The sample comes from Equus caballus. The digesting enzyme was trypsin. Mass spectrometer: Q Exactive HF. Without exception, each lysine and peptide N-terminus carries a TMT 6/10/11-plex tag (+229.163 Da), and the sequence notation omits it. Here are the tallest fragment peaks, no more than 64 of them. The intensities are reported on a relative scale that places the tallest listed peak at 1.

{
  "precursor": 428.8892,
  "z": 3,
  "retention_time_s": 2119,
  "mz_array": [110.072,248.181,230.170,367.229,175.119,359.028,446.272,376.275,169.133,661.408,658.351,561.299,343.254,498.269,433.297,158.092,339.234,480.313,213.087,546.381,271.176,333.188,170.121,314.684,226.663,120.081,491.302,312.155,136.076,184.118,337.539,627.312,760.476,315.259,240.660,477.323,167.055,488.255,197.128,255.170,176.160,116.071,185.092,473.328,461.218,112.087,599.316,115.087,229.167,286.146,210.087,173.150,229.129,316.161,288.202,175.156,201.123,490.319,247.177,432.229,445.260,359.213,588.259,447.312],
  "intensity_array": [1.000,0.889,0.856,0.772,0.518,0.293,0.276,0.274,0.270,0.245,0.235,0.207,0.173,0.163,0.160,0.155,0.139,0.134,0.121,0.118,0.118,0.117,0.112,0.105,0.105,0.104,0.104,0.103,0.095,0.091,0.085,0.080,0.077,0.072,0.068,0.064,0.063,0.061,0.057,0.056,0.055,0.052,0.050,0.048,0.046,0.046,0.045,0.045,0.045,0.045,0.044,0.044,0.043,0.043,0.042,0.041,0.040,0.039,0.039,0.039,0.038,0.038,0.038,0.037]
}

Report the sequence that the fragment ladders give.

In neutral form, the 3+ precursor at m/z 428.8892 has a mass of 1283.646 Da.

y series | from C-terminus | start H2O + H+ (19.018):
y1 175.119: +156.101 = R
y3 333.188: +158.069 = a gap that may be A + S, or G + T (this step gives no order)
y4 446.272: +113.084 = L/I
y5 561.299: +115.027 = D
y6 658.351: +97.052 = P
Last y ion to MH+: 626.30 = residues not identified by this step

From a start of one proton (1.007), the b ions read from the N-terminal end:
b1 367.229: +366.222 = H with the terminal +229.16
b2 498.269: +131.040 = M
b3 627.312: +129.043 = E

These steps get as far as HMEPDL[158.069 Da]R, leaving the gaps open. Each L may be isoleucine.

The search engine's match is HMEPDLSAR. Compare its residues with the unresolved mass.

SA accounts for the 158.069 gap (calc. 158.069).
Total: 1283.650 Da calculated, 1283.646 Da from the precursor.

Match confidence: 0.99
Peak identities:
* 110.072 = immonium H
* 112.087 = immonium R-NH3
* 158.092 = y1-NH3
* 175.119 = y1
* 184.118 = b1++
* 229.129 = y2-NH3
* 230.170 = cleaved tag
* 316.161 = y3-NH3
* 333.188 = y3
* 339.234 = a1
* 367.229 = b1
* 446.272 = y4
* 498.269 = b2
* 561.299 = y5
* 599.316 = a3
* 627.312 = b3
* 658.351 = y6